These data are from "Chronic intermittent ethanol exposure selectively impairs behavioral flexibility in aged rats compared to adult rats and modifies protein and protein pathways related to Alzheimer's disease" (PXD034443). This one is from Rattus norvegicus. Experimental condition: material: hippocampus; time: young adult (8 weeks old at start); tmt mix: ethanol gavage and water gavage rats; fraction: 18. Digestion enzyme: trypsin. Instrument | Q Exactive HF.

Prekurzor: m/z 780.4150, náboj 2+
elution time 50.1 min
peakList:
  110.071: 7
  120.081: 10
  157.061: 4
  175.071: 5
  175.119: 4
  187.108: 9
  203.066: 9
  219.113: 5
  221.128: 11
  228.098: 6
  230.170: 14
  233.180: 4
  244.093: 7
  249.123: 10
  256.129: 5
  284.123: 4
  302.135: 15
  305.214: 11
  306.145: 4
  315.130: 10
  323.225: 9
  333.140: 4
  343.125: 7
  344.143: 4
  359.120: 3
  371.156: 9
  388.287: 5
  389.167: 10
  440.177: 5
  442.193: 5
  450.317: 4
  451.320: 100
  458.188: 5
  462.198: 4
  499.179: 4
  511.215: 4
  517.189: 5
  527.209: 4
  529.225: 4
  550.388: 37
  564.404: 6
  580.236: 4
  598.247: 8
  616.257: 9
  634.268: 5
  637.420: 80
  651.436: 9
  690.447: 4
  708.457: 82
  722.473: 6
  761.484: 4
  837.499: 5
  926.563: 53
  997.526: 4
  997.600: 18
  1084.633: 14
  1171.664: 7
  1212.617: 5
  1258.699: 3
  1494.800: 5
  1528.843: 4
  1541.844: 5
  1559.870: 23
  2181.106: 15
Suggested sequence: SDVSSSAFAASVK[TMTpro] (prob. 0.99)
Mods: a TMTpro tag on K13 | Calculated monoisotopic mass: 1558.8163 Da | Bond coverage: 10 of 12 | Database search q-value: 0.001 | Protein's organism: Rattus norvegicus | Residues whose order the peaks leave open: S1-D2, F8-A9
Fragment annotation: y1 at 451.320, y2 at 550.388, y3 at 637.420, y4 at 708.457, y6 at 926.563, y7 at 997.600, y8 at 1084.633, y9 at 1171.664, y10 at 1258.699, b2 at 203.066, b3 at 302.135, b4 at 389.167, b7 at 634.268, y4-H2O at 690.447, y5-H2O at 761.484, b3-H2O at 284.123, b4-H2O at 371.156, b5-H2O at 458.188, b7-H2O at 616.257, a2 at 175.071, VS internal at 187.108, AF internal at 219.113, SAF internal at 306.145, SSSA internal at 333.140, immonium F at 120.081, tag ion at 305.214